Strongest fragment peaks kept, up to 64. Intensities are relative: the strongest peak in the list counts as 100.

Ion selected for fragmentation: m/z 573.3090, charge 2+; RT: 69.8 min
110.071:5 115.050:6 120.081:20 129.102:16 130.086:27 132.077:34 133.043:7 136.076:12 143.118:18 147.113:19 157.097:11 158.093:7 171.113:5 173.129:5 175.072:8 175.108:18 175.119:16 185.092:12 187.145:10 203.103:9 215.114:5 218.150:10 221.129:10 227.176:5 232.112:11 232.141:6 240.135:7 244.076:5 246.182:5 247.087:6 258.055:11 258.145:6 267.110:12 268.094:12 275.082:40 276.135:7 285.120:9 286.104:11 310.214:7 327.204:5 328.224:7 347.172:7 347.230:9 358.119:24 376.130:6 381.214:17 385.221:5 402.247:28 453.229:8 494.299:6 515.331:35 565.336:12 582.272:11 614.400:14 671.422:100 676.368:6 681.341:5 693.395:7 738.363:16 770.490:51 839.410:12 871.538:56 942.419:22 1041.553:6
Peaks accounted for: int VG-CO = 129.102 | imm(C(cam)) = 133.043 | int IG-CO = 143.118 | int VG = 157.097 | y1-NH3 = 158.093 | int IG = 171.113 | y1 = 175.119 | y2-NH3 = 215.114 | y2 = 232.141 | int TVG-H2O = 240.135 | a2 = 247.087 | b2-NH3 = 258.055 | int TVG = 258.145 | b2 = 275.082 | int GVIG = 327.204 | b3-H2O = 358.119 | b3 = 376.130 | y4-NH3 = 385.221 | y4 = 402.247 | y5 = 515.331 | y6 = 614.400 | y7 = 671.422 | y8 = 770.490 | y9 = 871.538
Candidate: NC(cam)TVGVIGLGR (secure, 99%)
Modified residues: carbamidomethylation on C2; Molecular formula: C47H84N16O15S; Theoretical neutral mass: 1144.6023 Da; Precursor error: +1.0 ppm; Cleavages seen: 8 of 10; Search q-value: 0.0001; Neutral mass: 1144.603 Da; Stretches of unproven order: N1-C2, G8-L9
Probable second peptide in the scan: DSTFQAIYAK, 2+, precursor 572.29. Ions: y1 = 147.113 | y2 = 218.150 | y3 = 381.214 | y4 = 494.299 | y5 = 565.336 | y6 = 693.395

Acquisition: The sample was prepared from Fusobacterium nucleatum subsp. nucleatum ATCC 23726. Experimental condition: strain: ATCC 23726; material: cells; genome: NZ_CP028109.1. Proteolysis was carried out with trypsin. For these measurements the instrument was Orbitrap Fusion and fragmentation was done by HCD.